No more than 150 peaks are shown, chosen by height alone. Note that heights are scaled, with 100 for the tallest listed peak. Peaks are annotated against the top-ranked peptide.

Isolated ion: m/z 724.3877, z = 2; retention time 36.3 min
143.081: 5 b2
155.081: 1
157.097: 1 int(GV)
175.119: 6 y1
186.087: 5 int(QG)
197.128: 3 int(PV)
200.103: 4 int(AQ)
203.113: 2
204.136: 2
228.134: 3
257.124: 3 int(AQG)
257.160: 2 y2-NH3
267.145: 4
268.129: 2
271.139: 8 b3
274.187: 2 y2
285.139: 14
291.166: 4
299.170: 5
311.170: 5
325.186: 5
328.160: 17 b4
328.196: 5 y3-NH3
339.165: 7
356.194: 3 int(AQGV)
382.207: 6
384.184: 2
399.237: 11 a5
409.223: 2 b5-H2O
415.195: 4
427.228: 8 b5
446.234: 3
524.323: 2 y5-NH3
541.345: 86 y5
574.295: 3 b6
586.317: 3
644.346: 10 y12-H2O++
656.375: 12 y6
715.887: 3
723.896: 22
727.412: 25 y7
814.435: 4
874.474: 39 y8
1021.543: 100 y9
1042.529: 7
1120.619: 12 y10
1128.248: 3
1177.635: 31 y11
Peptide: AAQGVFFADPVAVR, firm
Modifications: none | Calculated monoisotopic mass: 1446.7619 Da | Precursor error: -0.8 ppm | Explained intensity: 78% | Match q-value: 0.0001 | Precursor neutral mass: 1446.761 Da | Stretches of unproven order: P10-A12

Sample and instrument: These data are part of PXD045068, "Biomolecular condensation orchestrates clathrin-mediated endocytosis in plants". Derived from Arabidopsis thaliana. The study asks how the disordered TPLATE complex subunits AtEH1 and AtEH2 drive biomolecular condensation during clathrin-mediated endocytosis in plants. Proximity labelling with AtEH1 fused to TurboID in Arabidopsis cell suspension cultures identified proximal proteins, compared against a large set of TurboID experiments with unrelated baits. Conditions of this sample: strain: PSB-D; material: cell suspension culture. Peptides were generated by digestion with trypsin. Measurements were performed with Q Exactive as the instrument.